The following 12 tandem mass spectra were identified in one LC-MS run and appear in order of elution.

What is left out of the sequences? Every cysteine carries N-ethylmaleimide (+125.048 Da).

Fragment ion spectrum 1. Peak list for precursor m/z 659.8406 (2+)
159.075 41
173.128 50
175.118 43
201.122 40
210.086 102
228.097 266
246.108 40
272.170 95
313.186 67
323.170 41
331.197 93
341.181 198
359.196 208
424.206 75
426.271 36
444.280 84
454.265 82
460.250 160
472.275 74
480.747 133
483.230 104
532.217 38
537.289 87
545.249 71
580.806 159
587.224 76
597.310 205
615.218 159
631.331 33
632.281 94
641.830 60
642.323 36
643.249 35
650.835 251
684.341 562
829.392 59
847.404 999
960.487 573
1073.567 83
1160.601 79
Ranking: {"GTSLLYSHTSPR": 0.99}
Mods: none | Cleavages seen: 11 of 11 | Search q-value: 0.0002 | Precursor neutral mass: 1317.667 Da
Explained peaks:
- y7, 847.404
- b9, 960.487
- y6, 684.341
- b3-H2O, 228.097
- prec-H2O^2, 650.835
- b4, 359.196
- y5, 597.310
- b4-H2O, 341.181
- y4, 460.250
- y10^2, 580.806
- b9^2, 480.747
- y2, 272.170
- a4, 331.197
- y9^2, 537.289
- a5, 444.280
- y9, 1073.567
- b5-H2O, 454.265
- y10, 1160.601
- y7^2, 424.206
- b5, 472.275
- y7-H2O, 829.392
- int(SL-CO), 173.128
- y1, 175.118
- b2, 159.075
- int(SL), 201.122
- b3, 246.108
- y11^2, 631.331

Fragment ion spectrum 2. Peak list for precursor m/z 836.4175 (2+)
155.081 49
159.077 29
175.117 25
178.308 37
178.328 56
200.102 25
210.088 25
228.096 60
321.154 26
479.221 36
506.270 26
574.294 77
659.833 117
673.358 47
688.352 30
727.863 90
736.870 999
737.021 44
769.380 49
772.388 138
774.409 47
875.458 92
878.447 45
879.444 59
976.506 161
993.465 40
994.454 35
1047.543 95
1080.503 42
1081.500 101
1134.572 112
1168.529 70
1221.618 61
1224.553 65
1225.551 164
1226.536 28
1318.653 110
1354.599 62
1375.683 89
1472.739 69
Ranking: {"GAAPGPSSATTTVGENVR": 0.99}
Mods: none | Cleavages seen: 13 of 17 | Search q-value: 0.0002 | Protein: Eukaryotic translation initiation factor 3 subunit G (TIF35, A0A061ADG0) | Precursor neutral mass: 1670.820 Da
Explained peaks:
- y15^2, 736.870
- y9, 976.506
- y16^2, 772.388
- y13^2, 659.833
- y11, 1134.572
- y13, 1318.653
- y10, 1047.543
- y8, 875.458
- y15-H2O^2, 727.863
- y14, 1375.683
- y5, 574.294
- y15, 1472.739
- y12, 1221.618
- int(PG), 155.081
- y6, 673.358
- y7, 774.409
- y14^2, 688.352
- int(SA), 159.077
- y1, 175.117
- b3, 200.102

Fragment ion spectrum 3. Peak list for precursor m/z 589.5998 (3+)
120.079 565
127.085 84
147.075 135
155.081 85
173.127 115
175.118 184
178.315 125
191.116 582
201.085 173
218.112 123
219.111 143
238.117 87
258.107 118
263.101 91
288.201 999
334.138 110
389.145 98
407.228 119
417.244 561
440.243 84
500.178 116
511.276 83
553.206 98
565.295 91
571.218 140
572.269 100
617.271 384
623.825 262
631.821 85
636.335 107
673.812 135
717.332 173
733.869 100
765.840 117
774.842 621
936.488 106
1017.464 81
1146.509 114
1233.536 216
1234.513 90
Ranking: {"AFDSLSEDEHAGTPYK": 0.99}
Mods: none | Cleavages seen: 9 of 15 | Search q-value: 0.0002 | Precursor neutral mass: 1765.778 Da
Explained peaks:
- y14^2, 774.842
- a2, 191.116
- imm(F), 120.079
- y11^2, 617.271
- y11, 1233.536
- y13^2, 717.332
- b2, 219.111
- y12^2, 673.812
- y3, 407.228
- y14-H2O^2, 765.840
- y10, 1146.509
- b3, 334.138
- y6, 636.335
- int(FD), 263.101
- y5, 565.295
- y9, 1017.464

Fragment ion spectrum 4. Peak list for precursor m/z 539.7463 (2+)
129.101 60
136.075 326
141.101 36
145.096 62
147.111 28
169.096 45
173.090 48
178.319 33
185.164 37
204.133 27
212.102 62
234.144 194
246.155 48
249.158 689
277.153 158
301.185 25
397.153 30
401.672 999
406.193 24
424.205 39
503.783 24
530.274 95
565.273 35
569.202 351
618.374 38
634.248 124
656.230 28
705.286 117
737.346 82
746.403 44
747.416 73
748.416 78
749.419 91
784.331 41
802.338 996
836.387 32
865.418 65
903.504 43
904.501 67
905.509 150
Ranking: {"YLPACGDSK": 0.99}
Mods: only the fixed ones | Cleavages seen: 6 of 8 | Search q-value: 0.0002 | Precursor neutral mass: 1077.478 Da
Explained peaks:
- y7^2, 401.672
- y7, 802.338
- a2, 249.158
- int(PACGD), 569.202
- imm(Y), 136.075
- y2, 234.144
- b2, 277.153
- y5, 634.248
- y6, 705.286
- y1-H2O, 129.101
- int(PA), 169.096
- y7-H2O, 784.331
- int(PA-CO), 141.101
- int(PAC), 397.153
- int(PACGDS), 656.230
- y1, 147.111
- y4, 406.193

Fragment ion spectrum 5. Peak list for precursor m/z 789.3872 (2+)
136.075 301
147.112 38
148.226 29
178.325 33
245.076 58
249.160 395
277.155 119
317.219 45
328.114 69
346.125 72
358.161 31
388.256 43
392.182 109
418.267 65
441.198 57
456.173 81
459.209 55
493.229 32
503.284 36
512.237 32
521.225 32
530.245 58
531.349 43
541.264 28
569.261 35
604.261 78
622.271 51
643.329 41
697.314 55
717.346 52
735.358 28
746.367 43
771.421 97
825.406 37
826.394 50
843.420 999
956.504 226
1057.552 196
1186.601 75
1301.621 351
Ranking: {"YLDETLPNEDLQK": 0.99}
Mods: none | Cleavages seen: 9 of 12 | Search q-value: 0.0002 | Precursor neutral mass: 1576.760 Da
Explained peaks:
- y7, 843.420
- a2, 249.160
- y11, 1301.621
- imm(Y), 136.075
- y8, 956.504
- y9, 1057.552
- b2, 277.155
- b3, 392.182
- int(PNED), 456.173
- b5-H2O, 604.261
- y10, 1186.601
- int(DET), 346.125
- int(DET-H2O), 328.114
- int(DE), 245.076
- int(PNEDLQ), 697.314
- int(LDET), 459.209
- b6-H2O, 717.346
- b5, 622.271
- y7-NH3, 826.394
- y6, 746.367
- y3, 388.256
- y1, 147.112
- y7-H2O, 825.406
- y4, 503.284
- a4, 493.229
- b4, 521.225
- int(LDE), 358.161
- b6, 735.358

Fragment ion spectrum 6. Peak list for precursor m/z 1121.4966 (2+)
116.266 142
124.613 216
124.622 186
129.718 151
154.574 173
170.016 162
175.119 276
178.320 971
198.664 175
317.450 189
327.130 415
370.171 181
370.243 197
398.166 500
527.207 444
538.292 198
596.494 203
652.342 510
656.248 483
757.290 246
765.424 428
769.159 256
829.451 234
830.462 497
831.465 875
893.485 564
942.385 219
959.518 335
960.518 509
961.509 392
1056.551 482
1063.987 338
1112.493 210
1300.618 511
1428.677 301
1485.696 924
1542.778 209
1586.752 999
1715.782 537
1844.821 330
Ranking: {"DPNAEETGQDEYQLNTYVR": 0.99}
Mods: none | Cleavages seen: 14 of 18 | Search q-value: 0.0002 | Precursor neutral mass: 2240.979 Da
Explained peaks:
- y13, 1586.752
- y12, 1485.696
- y7, 893.485
- y14, 1715.782
- y10, 1300.618
- y5, 652.342
- b4, 398.166
- b6, 656.248
- y8, 1056.551
- b5, 527.207
- y6, 765.424
- b3, 327.130
- y18^2, 1063.987
- y15, 1844.821
- y11, 1428.677
- y1, 175.119
- b7, 757.290
- b9, 942.385
- prec-H2O^2, 1112.493
- y4, 538.292
- a4, 370.171

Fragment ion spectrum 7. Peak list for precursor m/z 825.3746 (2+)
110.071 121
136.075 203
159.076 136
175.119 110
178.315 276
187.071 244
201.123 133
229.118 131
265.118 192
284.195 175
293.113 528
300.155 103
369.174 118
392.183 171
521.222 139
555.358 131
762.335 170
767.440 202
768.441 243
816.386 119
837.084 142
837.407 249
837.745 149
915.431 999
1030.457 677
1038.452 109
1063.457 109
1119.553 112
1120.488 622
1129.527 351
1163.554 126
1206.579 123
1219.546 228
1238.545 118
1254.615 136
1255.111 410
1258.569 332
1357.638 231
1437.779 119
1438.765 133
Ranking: {"YEVEVDPAEWEAGR": 0.90}
Mods: none | Cleavages seen: 6 of 13 | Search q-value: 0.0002 | Precursor neutral mass: 1648.735 Da
Explained peaks:
- y8, 915.431
- y9, 1030.457
- b2, 293.113
- y10, 1129.527
- y11, 1258.569
- y12, 1357.638
- imm(Y), 136.075
- a2, 265.118
- b3, 392.183
- b4, 521.222
- int(EV-CO), 201.123
- int(EV), 229.118
- y1, 175.119

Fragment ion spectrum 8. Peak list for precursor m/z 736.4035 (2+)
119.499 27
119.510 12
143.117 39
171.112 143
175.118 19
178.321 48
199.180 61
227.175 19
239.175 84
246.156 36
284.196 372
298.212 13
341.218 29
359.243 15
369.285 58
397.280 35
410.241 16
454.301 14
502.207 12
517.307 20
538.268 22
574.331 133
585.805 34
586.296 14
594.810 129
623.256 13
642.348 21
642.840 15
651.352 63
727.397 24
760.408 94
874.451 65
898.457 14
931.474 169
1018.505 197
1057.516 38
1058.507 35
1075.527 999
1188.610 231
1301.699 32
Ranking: {"VALIGSGNWGSAIAR": 0.99}
Mods: none | Cleavages seen: 12 of 14 | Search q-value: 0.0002 | Precursor neutral mass: 1470.792 Da
Explained peaks:
- y11, 1075.527
- b3, 284.196
- y12, 1188.610
- y10, 1018.505
- y9, 931.474
- b2, 171.112
- y6, 574.331
- y12^2, 594.810
- y7, 760.408
- y8, 874.451
- y13^2, 651.352
- int(LI-CO), 199.180
- a4, 369.285
- a2, 143.117
- y11-H2O, 1057.516
- y2, 246.156
- b4, 397.280
- y11-NH3, 1058.507
- y12-H2O^2, 585.805
- y13, 1301.699
- prec-H2O^2, 727.397
- y11^2, 538.268
- y13-H2O^2, 642.348
- y5, 517.307
- y1, 175.118
- int(LI), 227.175
- y13-NH3^2, 642.840
- y3, 359.243
- y12-NH3^2, 586.296
- b5, 454.301
- int(ALI), 298.212

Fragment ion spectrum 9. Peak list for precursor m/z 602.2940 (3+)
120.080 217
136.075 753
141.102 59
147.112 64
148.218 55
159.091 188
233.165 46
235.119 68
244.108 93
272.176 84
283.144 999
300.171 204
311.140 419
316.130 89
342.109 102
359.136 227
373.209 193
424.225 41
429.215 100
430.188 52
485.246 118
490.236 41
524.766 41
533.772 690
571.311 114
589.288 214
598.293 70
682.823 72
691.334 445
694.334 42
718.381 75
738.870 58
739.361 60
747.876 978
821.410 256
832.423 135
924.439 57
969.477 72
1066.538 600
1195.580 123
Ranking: {"YFLWEPHNFPTPEK": 0.99}
Mods: none | Cleavages seen: 11 of 13 | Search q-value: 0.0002 | Precursor neutral mass: 1803.860 Da
Explained peaks:
- a2, 283.144
- y12^2, 747.876
- imm(Y), 136.075
- y9^2, 533.772
- y9, 1066.538
- y11^2, 691.334
- b2, 311.140
- y13^2, 821.410
- imm(F), 120.080
- y10-H2O^2, 589.288
- int(LW), 300.171
- y3, 373.209
- imm(W), 159.091
- y7, 832.423
- y10, 1195.580
- y8^2, 485.246
- y5, 571.311
- int(LWE), 429.215
- int(WE), 316.130
- int(LW-CO), 272.176
- y6, 718.381
- y11-NH3^2, 682.823
- y8, 969.477
- y10^2, 598.293
- int(PH), 235.119
- y1, 147.112
- y12-NH3^2, 739.361
- y12-H2O^2, 738.870
- int(PHNFPT), 694.334
- b3, 424.225
- y9-H2O^2, 524.766

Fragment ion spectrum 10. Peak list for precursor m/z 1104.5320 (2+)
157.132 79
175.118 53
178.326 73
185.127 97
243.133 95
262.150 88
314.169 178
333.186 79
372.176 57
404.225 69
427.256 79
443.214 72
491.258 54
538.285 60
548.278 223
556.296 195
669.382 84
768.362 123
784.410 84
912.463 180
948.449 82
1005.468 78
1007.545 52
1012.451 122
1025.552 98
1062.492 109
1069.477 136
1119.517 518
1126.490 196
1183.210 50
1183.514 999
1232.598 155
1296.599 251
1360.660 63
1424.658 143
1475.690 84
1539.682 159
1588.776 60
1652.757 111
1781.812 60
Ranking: {"ALELELDQIGGGPM(ox)GYGSAASR": 0.99}
Mods: oxidation on M14 | Cleavages seen: 18 of 21 | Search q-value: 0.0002 | Precursor neutral mass: 2207.049 Da
Explained peaks:
- y13, 1183.514
- y13-CH4SO, 1119.517
- y14, 1296.599
- y6, 548.278
- y12, 1126.490
- b5, 556.296
- b8, 912.463
- b3, 314.169
- y16, 1539.682
- y14-CH4SO, 1232.598
- y15, 1424.658
- y11, 1069.477
- y8, 768.362
- y10, 1012.451
- y17, 1652.757
- y12-CH4SO, 1062.492
- b9, 1025.552
- b2, 185.127
- int(LE), 243.133
- y2, 262.150
- b7, 784.410
- y16-CH4SO, 1475.690
- b6, 669.382
- y10-CH4SO, 948.449
- b4, 427.256
- a2, 157.132
- y3, 333.186
- y11-CH4SO, 1005.468
- y4, 404.225
- y15-CH4SO, 1360.660
- b5-H2O, 538.285
- y18, 1781.812
- y17-CH4SO, 1588.776
- int(ELE), 372.176
- y5, 491.258
- y1, 175.118
- b9-H2O, 1007.545

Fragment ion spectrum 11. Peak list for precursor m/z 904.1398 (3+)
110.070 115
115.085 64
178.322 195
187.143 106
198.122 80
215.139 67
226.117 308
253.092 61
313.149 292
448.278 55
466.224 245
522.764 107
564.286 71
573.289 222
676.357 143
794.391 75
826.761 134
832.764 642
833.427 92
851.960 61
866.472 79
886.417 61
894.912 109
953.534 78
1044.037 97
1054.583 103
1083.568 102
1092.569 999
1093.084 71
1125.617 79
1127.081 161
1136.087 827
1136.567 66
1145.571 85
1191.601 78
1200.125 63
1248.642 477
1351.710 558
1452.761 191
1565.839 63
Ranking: {"LTPQSPPTWHLTPEATSALYASTLK": 0.99}
Mods: none | Cleavages seen: 13 of 24 | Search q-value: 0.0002 | Precursor neutral mass: 2709.398 Da
Explained peaks:
- y20^2, 1092.569
- y21^2, 1136.087
- y23^3, 832.764
- y13, 1351.710
- y23^2, 1248.642
- int(PQ), 226.117
- int(PQS), 313.149
- b10^2, 573.289
- y14, 1452.761
- y21-H2O^2, 1127.081
- y13^2, 676.357
- imm(H), 110.070
- a2, 187.143
- y10, 1054.583
- y20-H2O^2, 1083.568
- y19^2, 1044.037
- b10, 1145.571
- int(PQ-CO), 198.122
- y11, 1125.617
- y22-NH3^2, 1191.601
- y9, 953.534
- b10-H2O^2, 564.286
- b2, 215.139
- y15, 1565.839
- y22^2, 1200.125
- y16^2, 851.960
- y4, 448.278

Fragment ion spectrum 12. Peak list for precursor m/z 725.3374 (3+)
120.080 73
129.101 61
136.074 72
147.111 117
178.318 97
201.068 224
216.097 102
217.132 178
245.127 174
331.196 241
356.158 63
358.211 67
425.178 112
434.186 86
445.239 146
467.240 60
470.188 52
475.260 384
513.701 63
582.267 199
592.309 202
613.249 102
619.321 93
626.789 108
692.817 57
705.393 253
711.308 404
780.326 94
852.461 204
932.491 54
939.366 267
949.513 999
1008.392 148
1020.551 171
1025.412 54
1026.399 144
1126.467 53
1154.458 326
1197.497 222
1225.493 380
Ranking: {"RYFDECSQAPFLFNPSK": 0.99}
Mods: only the fixed ones | Cleavages seen: 13 of 16 | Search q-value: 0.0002 | Precursor neutral mass: 2172.990 Da
Explained peaks:
- y8, 949.513
- b5, 711.308
- y8^2, 475.260
- b9, 1225.493
- b8, 1154.458
- b6, 939.366
- y6, 705.393
- y3, 331.196
- a9, 1197.497
- y7, 852.461
- y5, 592.309
- b4, 582.267
- int(PF-CO), 217.132
- int(PF), 245.127
- y9, 1020.551
- b7-H2O, 1008.392
- y4, 445.239
- b7, 1026.399
- y1, 147.111
- b9^2, 613.249
- int(SQ), 216.097
- int(PFLFN), 619.321
- imm(F), 120.080
- imm(Y), 136.074
- int(PFL), 358.211
- b7^2, 513.701
- b5^2, 356.158
- y1-H2O, 129.101
- b3, 467.240
- y8-NH3, 932.491
- a8, 1126.467
- b6^2, 470.188

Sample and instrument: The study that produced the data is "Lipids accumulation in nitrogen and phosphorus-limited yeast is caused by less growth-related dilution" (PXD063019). The study's record names Yarrowia lipolytica and Rhodotorula toruloides. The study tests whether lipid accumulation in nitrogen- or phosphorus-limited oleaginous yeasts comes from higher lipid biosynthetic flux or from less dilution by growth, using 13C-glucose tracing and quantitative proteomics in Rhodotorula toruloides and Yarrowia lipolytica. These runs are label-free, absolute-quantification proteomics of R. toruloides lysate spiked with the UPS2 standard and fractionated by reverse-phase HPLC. Conditions of this sample: strain: IFO0880; material: cells; method: label-free data-dependent acquisition, Orbitrap Fusion Lumos. Enzyme used for proteolysis: trypsin. Precursor fragmentation: HCD.